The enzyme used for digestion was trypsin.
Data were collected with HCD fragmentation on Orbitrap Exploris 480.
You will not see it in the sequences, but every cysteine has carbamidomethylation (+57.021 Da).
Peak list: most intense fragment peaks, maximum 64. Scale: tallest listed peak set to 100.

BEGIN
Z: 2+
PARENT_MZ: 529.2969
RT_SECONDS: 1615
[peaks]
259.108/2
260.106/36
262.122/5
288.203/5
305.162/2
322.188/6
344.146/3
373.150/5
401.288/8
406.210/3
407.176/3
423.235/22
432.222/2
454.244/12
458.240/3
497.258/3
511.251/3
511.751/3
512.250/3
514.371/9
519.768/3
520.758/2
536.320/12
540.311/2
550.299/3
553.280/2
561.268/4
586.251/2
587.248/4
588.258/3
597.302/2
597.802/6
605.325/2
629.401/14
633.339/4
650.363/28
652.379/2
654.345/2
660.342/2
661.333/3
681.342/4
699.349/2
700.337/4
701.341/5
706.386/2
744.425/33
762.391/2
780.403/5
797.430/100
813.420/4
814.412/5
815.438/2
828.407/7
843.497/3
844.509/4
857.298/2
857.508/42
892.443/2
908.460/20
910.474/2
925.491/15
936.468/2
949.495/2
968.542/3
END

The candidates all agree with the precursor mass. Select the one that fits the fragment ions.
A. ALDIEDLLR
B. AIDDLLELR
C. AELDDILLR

Option C. Matched ions (b and y): 2 for A, 1 for B and 6 for C.

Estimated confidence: 0.99
Peak assignments: 288.203 = y2; 344.146 = internal-LDD; 401.288 = y3; 514.371 = y4; 629.401 = y5; 744.425 = y6; 857.508 = y7; 968.542 = y8-H2O
Probably co-isolated: MQFNITFR, charge 2, m/z 528.77; its peaks: 260.106 = b2; 322.188 = y2; 407.176 = b3; 423.235 = y3; 536.320 = y4; 650.363 = y5; 797.430 = y6; 925.491 = y7